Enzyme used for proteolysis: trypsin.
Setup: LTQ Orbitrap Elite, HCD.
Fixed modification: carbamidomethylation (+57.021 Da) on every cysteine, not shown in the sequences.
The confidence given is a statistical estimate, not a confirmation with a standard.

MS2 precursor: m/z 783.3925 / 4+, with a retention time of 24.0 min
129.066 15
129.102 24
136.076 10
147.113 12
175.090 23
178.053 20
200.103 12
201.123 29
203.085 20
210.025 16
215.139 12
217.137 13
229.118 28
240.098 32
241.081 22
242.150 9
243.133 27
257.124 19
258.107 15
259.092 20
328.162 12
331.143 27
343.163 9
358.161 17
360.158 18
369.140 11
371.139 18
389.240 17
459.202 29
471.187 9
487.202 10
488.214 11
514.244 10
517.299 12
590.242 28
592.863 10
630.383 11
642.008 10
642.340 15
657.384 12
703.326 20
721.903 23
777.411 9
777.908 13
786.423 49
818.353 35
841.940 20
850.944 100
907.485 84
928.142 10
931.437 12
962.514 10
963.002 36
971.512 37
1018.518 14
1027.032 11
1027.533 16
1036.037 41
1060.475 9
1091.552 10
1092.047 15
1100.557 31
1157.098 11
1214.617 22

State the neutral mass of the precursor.
3129.541 Da [(m/z − 1.00728) × 4].

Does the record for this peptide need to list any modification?
None.

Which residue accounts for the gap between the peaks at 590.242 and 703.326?
The gap is 113.084, which matches leucine or isoleucine (L/I), residue mass 113.084.

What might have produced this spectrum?
* MAQQMLDLEEQLEEEEAARQKLQLEK, 0.99

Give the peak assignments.
y14++ (850.944); y15++ (907.485); y13++ (786.423); y17++ (1036.037); y16++ (971.512); y16-NH3++ (963.002); b7 (818.353); int. EQ-H2O (240.098); y18++ (1100.557); b4 (459.202); int. LD-CO (201.123); b5 (590.242); int. LD (229.118); int. LE (243.133); b3 (331.143); y1-H2O (129.102); y12++ (721.903); a2 (175.090); int. EE-H2O (241.081); y20++ (1214.617); y14-H2O++ (841.940); b6 (703.326); int. EE (259.092); b2 (203.085); int. QQ (257.124); int. MLD (360.158); y3 (389.240); int. DLE (358.161); y17-NH3++ (1027.533); y18-NH3++ (1092.047); int. EQ (258.107); y13-NH3++ (777.908); b8 (931.437); int. AQ (200.103); y1 (147.113); int. LE-CO (215.139); int. AQQ (328.162); y4 (517.299); y11++ (657.384); y17-H2O++ (1027.032); y19++ (1157.098); y5 (630.383); int. QMLD (488.214); y16-H2O++ (962.514); y10++ (592.863); int. DLEE (487.202); y18-H2O++ (1091.552); b9 (1060.475); y13-H2O++ (777.411); int. QL (242.150)